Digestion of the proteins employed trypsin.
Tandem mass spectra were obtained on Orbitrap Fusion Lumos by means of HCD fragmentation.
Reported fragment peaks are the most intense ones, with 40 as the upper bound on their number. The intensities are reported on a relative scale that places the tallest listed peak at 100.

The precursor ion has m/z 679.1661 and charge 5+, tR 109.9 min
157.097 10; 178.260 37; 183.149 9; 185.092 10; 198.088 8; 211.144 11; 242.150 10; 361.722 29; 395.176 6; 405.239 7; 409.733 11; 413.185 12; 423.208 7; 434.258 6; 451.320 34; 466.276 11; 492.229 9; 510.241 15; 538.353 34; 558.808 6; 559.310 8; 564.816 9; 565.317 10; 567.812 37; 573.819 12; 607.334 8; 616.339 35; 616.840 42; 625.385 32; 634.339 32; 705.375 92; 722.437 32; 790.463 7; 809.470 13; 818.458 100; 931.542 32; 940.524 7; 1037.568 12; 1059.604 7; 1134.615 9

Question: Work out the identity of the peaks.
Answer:
- 157.097: internal SP-CO
- 183.149: internal PI-CO
- 185.092: internal SP
- 211.144: internal PI
- 242.150: internal LQ
- 361.722: y4++
- 405.239: y5++
- 413.185: internal PPMS
- 423.208: internal PPPM
- 434.258: b1
- 451.320: y1
- 510.241: internal PPPMS
- 538.353: y2
- 558.808: y8-H2O++
- 559.310: y8-H2O++ M+1
- 567.812: y8++
- 607.334: y9-H2O++
- 616.339: y9++
- 616.840: y9++ M+1
- 625.385: y3
- 634.339: b3
- 705.375: b4
- 722.437: y4
- 790.463: a5
- 809.470: y5
- 818.458: b5
- 931.542: b6
- 1037.568: y7
- 1059.604: b7
- 1134.615: y8

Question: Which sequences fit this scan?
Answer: (+304.21)-EAEALLQSMGLTTDSPIVPPPMSPSSK(+304.21)
Confidence: very high

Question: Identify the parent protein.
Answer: Cytoplasmic dynein 1 intermediate chain 2 (Dync1i2, O88487), residues 59 to 85.

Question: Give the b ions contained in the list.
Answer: b1, b3, b4, b5, b6 and b7.

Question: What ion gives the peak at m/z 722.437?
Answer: m/z 722.437 is due to y4, that is, the last 4 residues (PSSK), charge 1+.